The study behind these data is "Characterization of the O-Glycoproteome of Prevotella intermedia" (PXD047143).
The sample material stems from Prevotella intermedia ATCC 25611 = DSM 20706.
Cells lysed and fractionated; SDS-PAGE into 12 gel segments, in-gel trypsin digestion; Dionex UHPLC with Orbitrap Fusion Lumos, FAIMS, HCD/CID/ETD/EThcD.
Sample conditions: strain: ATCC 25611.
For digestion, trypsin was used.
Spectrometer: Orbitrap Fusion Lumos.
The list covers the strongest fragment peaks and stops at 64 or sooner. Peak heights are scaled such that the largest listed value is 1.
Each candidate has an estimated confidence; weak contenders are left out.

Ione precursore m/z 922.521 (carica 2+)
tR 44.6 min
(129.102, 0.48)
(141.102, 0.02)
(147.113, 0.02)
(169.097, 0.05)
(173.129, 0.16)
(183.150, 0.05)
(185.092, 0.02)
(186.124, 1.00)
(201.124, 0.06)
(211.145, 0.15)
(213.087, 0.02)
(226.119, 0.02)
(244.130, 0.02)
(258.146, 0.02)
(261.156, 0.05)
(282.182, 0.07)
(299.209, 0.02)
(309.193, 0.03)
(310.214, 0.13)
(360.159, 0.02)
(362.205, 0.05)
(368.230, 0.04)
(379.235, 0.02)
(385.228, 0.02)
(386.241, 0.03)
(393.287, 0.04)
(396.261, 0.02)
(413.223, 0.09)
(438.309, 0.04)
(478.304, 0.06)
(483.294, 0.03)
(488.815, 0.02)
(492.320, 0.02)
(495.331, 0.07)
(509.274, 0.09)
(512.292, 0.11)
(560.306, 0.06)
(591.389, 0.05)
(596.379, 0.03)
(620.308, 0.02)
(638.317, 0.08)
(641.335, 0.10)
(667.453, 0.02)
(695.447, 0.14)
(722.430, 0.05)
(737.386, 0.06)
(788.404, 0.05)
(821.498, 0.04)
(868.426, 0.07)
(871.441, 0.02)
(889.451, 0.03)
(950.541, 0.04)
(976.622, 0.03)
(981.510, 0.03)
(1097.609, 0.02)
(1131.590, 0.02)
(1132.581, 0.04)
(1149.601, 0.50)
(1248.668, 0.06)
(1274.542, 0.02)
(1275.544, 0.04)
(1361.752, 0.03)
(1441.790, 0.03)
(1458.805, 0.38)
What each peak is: y1-H2O = 129.102, int. PA-CO = 141.102, y1 = 147.113, int. PA = 169.097, a2 = 173.129, int. PL-CO = 183.150, int. GK = 186.124, b2 = 201.124, int. PL = 211.145, y2-NH3 = 244.130, b3 = 258.146, y2 = 261.156, int. PAI = 282.182, int. IGK = 299.209, int. PLV = 310.214, int. MVE = 360.159, y3 = 362.205, b4-H2O = 368.230, b4 = 386.241, int. IGKP = 396.261, int. PAIM = 413.223, int. KPLV = 438.309, int. PLVPA = 478.304, b5 = 483.294, b10++ = 488.815, y4 = 509.274, int. PAIMV = 512.292, int. PLVPAI = 591.389, b6 = 596.379, y5-H2O = 620.308, y5 = 638.317, int. PAIMVE = 641.335, a7 = 667.453, b7 = 695.447, y6 = 737.386, y7 = 868.426, b10 = 976.622, y8 = 981.510, y10-H2O = 1131.590, y10-NH3 = 1132.581, y10 = 1149.601, y11 = 1248.668, y12 = 1361.752, y13-NH3 = 1441.790, y13 = 1458.805
Interpretation: SIGKPLVPAIMVEFTNK (confident, 99%)
Elemental formula: C85H142N20O23S; Calculated monoisotopic mass: 1843.0277 Da; Intensity explained: 88%; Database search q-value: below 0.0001; Measured neutral mass: 1843.027 Da; Residues the ladder does not order: S1-I2, P8-A9